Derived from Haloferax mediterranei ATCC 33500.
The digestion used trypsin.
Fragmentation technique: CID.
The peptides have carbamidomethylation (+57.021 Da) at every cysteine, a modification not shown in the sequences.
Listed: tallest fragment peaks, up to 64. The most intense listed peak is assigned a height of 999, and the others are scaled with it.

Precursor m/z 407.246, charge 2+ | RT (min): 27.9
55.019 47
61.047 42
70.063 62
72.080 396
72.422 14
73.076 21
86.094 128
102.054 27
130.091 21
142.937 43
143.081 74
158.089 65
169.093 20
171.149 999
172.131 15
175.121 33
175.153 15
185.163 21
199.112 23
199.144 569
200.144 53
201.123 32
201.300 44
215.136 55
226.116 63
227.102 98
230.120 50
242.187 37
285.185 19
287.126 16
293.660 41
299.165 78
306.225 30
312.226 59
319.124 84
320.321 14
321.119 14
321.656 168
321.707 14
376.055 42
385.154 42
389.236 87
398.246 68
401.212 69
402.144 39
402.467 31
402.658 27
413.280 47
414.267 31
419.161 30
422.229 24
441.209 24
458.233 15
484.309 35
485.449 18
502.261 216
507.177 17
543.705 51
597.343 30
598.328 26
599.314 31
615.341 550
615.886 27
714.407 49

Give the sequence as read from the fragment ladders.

Taking the precursor at m/z 407.246 with its charge of 2+, we get a neutral mass of 812.477 Da.

y ladder, read from the C-terminal end, beginning with water plus a proton (19.018):
y1 175.121: +156.103 = R
y3 401.212: +226.091 = perhaps E + P (order unknown)
y4 502.261: +101.049 = T
y5 615.341: +113.080 = L/I
y6 714.407: +99.066 = V
From the final y ion to the whole peptide (MH+): 99.08 = V

Here is the b series, read from the N-terminus and starting from a proton (1.007):
b2 199.144: +198.137 = a gap consistent with V + V
b3 312.226: +113.082 = L/I
b4 413.280: +101.054 = T
Subtract the last b ion from the whole peptide (MH+, less water): 382.19 = a gap of unknown composition

Reading, N- to C-terminus: VVLT{226.091}R (unresolved stretches are given as masses). L stands for leucine or isoleucine, which have the same mass.

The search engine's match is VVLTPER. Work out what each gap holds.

226.091 = PE (calculated 226.095)
Its calculated mass is 812.476 Da, and the precursor gives 812.477.

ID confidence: high
Ions assigned:
70.063: imm. P
72.080: imm. V
86.094: imm. L/I
102.054: imm. E
171.149: a(2)
175.121: y(1)
199.144: b(2)
215.136: int LT
227.102: int PE
312.226: b(3)
398.246: parent-H2O 2+
401.212: y(3)
413.280: b(4)
502.261: y(4)
597.343: y(5)-H2O
598.328: y(5)-NH3
615.341: y(5)
714.407: y(6)